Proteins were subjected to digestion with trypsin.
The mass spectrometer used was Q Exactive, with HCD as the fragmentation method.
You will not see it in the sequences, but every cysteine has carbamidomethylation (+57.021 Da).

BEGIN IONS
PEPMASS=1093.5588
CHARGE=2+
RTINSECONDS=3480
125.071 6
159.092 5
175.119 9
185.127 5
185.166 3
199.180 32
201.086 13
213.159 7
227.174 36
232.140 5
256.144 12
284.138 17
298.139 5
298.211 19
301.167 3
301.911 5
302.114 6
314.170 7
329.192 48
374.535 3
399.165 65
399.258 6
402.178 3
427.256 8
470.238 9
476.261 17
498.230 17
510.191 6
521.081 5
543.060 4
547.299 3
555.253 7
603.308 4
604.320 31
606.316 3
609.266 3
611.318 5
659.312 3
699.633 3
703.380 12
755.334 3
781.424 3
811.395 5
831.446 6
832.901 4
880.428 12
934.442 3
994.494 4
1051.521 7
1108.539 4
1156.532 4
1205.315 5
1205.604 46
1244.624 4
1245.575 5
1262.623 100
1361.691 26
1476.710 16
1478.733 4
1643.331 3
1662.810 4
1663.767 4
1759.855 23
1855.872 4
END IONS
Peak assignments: 175.119 y1 +R, 232.140 y2 +G, 329.192 y3 +P, 476.261 y4 +F, 547.299 y5 +A, 604.320 y6 +G, 703.380 y7 +V, 831.446 y8 +Q, 994.494 y9 +Y, 1051.521 y10 +G, 1108.539 y11 +G, 1205.604 y12 +P, 603.308 y12^2, 1262.623 y13 +G, 1361.691 y14 +V, 1476.710 y15 +D, 1662.810 y16 +W, 1759.855 y17 +P, 880.428 y17^2, 227.174 b2 +LI, 298.211 b3 +A, 427.256 b4 +E, 199.180 a2, 399.258 a4, 185.127 internal IA, 201.086 internal AE, 256.144 internal PW-CO, 284.138 internal PW, 298.139 internal AEP, 302.114 internal WD, 314.170 internal IAE, 399.165 internal PWD, 498.230 internal PWDV, 555.253 internal PWDVG, 159.092 imm(W)
Best hit: LIAEPWDVGPGGYQVGAFPGR, 0.99
Precursor mass error: +3.4 ppm
Share of listed intensity explained: 84%
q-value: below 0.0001
Measured neutral mass: 2185.103 Da
Order not shown by the fragments: none